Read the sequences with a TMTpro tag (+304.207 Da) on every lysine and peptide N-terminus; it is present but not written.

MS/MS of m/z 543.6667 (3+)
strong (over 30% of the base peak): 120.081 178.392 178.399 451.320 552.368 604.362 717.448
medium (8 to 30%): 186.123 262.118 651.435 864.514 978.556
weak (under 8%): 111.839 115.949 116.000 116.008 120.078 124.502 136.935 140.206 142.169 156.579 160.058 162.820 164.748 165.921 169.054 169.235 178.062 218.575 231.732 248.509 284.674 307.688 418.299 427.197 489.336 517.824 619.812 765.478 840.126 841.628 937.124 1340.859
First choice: LADIFNVTK [99%]
Mods: only the fixed ones; Precursor error: -0.7 ppm; Explained intensity: 68%; Protein match: Phosphatidate cytidylyltransferase (CDS1, P38221); Species: Saccharomyces cerevisiae; Neutral mass: 1627.978 Da; Order not fixed by the main ion series: none
Peak assignments: 120.081: imm(F), 262.118: int FN, 418.299: b1, 451.320: y1, 489.336: b2, 552.368: y2, 604.362: b3, 651.435: y3, 717.448: b4, 765.478: y4, 864.514: b5, 978.556: b6

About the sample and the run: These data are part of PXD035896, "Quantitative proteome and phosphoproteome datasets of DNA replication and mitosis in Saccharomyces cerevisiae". Sample: Saccharomyces cerevisiae. The sample: strain: W303; material: cells; genotype: wild type; medium: YEPD (yeast extract, peptone, glucose); method: TMT isobaric labelling. The digestion used trypsin. Spectra were acquired by HCD fragmentation.